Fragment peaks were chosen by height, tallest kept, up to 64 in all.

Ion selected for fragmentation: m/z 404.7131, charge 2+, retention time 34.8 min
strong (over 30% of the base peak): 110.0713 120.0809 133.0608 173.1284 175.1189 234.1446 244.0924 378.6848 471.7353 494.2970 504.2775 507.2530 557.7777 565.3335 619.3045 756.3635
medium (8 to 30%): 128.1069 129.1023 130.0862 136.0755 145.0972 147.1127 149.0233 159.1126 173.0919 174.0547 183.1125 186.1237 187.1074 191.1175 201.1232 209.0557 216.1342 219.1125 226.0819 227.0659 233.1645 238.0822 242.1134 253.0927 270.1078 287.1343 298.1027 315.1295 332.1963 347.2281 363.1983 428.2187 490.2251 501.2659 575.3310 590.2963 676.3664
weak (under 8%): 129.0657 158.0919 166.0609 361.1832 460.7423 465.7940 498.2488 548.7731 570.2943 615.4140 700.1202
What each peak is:
120.0809 imm(F)
129.1023 y1-H2O
130.0862 y1-NH3
147.1127 y1
216.1342 y2-H2O
226.0819 b2-H2O
227.0659 b2-NH3
234.1446 y2
244.0924 b2
287.1343 a3
298.1027 b3-NH3
315.1295 b3
332.1963 internal-AFI
347.2281 y3
494.2970 y4
565.3335 y5
676.3664 y6-NH3
Ranking:
* DQAFISK, 0.99
Monoisotopic mass: 807.4127 Da; Error: -1.3 ppm; Intensity explained: 30%; Taxon: Chlamydomonas reinhardtii; Precursor neutral mass: 807.412 Da

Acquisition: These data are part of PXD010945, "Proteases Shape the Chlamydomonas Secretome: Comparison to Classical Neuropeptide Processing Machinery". This sample is of Chlamydomonas reinhardtii origin. Experimental condition: material: soluble secretome of mating gametes; extract: SDS-PAGE gel slice, tryptic digest. Proteins were proteolysed with trypsin. Instrument of acquisition: Orbitrap Fusion.